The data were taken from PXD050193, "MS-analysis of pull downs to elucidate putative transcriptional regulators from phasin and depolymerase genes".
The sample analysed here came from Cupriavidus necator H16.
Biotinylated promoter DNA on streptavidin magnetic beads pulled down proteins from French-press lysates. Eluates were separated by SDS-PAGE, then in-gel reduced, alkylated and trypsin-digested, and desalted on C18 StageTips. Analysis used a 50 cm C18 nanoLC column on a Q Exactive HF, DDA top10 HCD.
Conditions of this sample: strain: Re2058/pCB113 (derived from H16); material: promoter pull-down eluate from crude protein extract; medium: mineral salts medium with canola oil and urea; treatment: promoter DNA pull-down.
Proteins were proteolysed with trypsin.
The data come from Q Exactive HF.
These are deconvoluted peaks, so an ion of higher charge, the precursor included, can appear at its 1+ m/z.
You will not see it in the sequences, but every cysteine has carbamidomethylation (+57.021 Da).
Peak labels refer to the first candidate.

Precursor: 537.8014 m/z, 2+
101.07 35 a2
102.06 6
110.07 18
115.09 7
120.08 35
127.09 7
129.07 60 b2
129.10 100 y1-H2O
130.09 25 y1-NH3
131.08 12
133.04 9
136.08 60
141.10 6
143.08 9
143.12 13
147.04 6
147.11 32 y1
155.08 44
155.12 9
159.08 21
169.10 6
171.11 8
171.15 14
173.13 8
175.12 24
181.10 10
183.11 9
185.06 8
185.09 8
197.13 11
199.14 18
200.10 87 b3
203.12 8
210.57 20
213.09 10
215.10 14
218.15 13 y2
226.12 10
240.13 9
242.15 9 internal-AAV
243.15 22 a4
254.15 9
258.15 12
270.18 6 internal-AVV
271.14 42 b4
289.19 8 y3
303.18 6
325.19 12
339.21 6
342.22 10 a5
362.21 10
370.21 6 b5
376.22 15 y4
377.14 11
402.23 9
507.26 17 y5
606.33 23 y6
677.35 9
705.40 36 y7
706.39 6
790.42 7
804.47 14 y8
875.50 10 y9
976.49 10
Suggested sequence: GAAAVVVMSAAK, very high
Mods: none
Calculated monoisotopic mass: 1073.5903 Da
Error: -1.9 ppm
Matched intensity: 50%
Bonds covered: 10 of 11
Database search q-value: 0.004
Neutral mass: 1073.588 Da
Peptide ends: one end was not made by the enzyme